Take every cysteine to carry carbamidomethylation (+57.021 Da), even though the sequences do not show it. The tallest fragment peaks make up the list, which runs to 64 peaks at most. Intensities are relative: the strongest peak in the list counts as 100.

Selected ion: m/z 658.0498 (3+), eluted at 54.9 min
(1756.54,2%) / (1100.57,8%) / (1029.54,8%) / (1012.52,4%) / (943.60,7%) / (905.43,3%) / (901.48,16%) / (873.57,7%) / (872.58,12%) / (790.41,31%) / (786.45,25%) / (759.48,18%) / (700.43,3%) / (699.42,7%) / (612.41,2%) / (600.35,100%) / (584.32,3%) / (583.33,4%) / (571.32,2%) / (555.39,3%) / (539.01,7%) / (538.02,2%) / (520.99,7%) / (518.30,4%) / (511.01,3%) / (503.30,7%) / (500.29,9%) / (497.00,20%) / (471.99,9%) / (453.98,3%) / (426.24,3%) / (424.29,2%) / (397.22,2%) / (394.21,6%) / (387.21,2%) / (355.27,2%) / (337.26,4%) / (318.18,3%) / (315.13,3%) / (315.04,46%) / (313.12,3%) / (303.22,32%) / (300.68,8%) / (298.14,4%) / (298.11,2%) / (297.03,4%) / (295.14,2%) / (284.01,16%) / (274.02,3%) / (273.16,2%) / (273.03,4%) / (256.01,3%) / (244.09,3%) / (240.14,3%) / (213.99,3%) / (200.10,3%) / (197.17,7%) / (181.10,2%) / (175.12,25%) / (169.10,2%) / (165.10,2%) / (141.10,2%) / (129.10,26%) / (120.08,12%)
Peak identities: {"120.08": "imm F", "141.10": "internal-PA-CO", "169.10": "internal-PA", "175.12": "y1", "200.10": "internal-AQ", "244.09": "internal-QD", "298.14": "internal-PAE", "300.68": "y5^2+", "303.22": "y2", "315.13": "internal-AQD", "318.18": "internal-LGF", "337.26": "b3-H2O", "355.27": "b3", "424.29": "b4-H2O", "426.24": "internal-PAEK", "503.30": "y4", "555.39": "b5", "583.33": "y5-NH3", "600.35": "y5", "612.41": "b6", "699.42": "y6", "759.48": "b7", "786.45": "y7", "872.58": "b8", "901.48": "y8", "943.60": "b9", "1012.52": "y9-NH3", "1029.54": "y9", "1100.57": "y10"}
Shortlist:
#1 KLLSLGFLAQDSVPAEKR - 99%
Elemental formula: C89H150N24O26 | Backbone bonds with an ion: 13 of 17 | Neutral mass: 1971.128 Da

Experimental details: The sample originates from Homo sapiens. Proteolytic enzyme: trypsin. Ions fragmented via HCD.